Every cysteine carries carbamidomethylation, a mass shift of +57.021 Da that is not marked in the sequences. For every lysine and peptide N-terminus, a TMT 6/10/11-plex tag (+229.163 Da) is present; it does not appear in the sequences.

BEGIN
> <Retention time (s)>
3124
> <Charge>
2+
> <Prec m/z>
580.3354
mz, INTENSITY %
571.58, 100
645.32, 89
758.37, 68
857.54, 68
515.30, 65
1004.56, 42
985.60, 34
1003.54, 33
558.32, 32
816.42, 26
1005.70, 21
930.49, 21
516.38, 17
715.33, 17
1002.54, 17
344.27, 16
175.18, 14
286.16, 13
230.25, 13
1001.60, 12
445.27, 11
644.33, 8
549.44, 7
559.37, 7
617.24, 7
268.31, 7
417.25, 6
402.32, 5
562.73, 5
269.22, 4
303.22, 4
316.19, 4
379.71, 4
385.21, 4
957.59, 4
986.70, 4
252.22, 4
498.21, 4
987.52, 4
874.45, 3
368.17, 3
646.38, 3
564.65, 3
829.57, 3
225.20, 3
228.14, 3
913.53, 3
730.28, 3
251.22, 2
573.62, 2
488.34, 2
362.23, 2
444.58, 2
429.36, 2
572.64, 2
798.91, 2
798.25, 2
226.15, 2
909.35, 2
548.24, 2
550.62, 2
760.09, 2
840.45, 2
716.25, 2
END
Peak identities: 175.18 is y1 +R | 303.22 is y2 +Q | 402.32 is y3 +V | 515.30 is y4 +L | 644.33 is y5 +E | 715.33 is y6 +A | 816.42 is y7 +T | 344.27 is b1 +N | 445.27 is b2 +T | 645.32 is b4 +AE | 758.37 is b5 +L | 857.54 is b6 +V | 985.60 is b7 +Q | 286.16 is y2-NH3 | 385.21 is y3-NH3 | 840.45 is b6-NH3 | 316.19 is a1 | 417.25 is a2 | 488.34 is a3 | 957.59 is a7 | 571.58 is precursor-H2O++ | 646.38 is b4 isotope | 716.25 is y6 isotope | 986.70 is b7 isotope
Putative IDs:
  NTAELVQR (0.99)
Modifications: only the fixed ones
Elemental formula: C46[13C]4H87N14[15N]O16
Calculated monoisotopic mass: 1158.6560 Da
Share of listed intensity explained: 65%
Residues the ladder does not order: none

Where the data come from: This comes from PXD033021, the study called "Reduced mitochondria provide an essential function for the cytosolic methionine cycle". Sample origin: Paratrimastix pyriformis. Sample conditions: material: cells; tmt channels: differential centrifugation subcellular fractions (LOPIT). The sample was digested using trypsin. Run on Orbitrap Fusion, fragmented with CID. MS2 resolution: low (0.5 m/z tolerance).